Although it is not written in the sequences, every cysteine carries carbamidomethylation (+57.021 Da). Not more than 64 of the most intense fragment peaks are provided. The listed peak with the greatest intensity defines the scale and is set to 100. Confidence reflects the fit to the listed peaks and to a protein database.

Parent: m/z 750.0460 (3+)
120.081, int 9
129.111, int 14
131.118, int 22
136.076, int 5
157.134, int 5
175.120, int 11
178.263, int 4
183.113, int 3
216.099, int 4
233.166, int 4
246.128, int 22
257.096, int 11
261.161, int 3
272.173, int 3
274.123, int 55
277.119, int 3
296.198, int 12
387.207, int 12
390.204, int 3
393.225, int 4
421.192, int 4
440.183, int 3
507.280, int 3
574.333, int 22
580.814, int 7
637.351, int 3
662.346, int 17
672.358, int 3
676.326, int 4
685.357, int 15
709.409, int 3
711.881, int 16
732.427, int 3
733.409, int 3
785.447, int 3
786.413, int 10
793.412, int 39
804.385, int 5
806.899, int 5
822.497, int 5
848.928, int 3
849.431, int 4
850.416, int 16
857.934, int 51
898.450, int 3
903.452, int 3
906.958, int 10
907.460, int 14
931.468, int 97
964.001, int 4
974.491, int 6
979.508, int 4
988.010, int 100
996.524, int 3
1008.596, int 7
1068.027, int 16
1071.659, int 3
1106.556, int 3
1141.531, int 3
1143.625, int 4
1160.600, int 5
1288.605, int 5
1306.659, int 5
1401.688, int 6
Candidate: LCLFEYVYFARPDSVVGGR
Estimated probability: 99%
Mods: only the fixed ones | Elemental formula: C104H154N26O28S | Calculated mass: 2247.1147 Da | Intensity explained: 70% | Residues whose order the peaks leave open: A10-R11, P12-D13, S14-G18
Explained peaks:
y17(2+) 988.010
y16(2+) 931.468
b2 274.123
y15(2+) 857.934
y14(2+) 793.412
y6 574.333
a2 246.128
y12(2+) 662.346
y18(2+) 1068.027
y13(2+) 711.881
b3 387.207
y1 175.120
y8 786.413
imm. F 120.081
y11(2+) 580.814
imm. Y 136.076
y12-NH3 1306.659
b10-H2O 1288.605
y15-H2O(2+) iso1 849.431
int(CLF) 421.192
int(LF-CO) 233.166
y15-H2O(2+) 848.928
int(FE) 277.119
int(LFE) 390.204
int(LF) 261.161
y10-NH3 996.524
y10(2+) 507.280
int(FEY) 440.183

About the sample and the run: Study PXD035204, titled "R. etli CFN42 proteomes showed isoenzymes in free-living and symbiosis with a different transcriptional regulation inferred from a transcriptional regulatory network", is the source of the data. Sampled organism(s): Rhizobium etli CFN 42. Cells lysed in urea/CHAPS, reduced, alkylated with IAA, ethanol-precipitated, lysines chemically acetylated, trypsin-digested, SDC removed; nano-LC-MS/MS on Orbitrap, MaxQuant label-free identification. Sample details: strain: CFN42; material: free-living cells; setting: free-living culture; time: 6 h growth; medium: minimal medium with ammonium chloride and succinate. Proteins were subjected to digestion with trypsin. Fragment spectra were generated by HCD and measured on LTQ.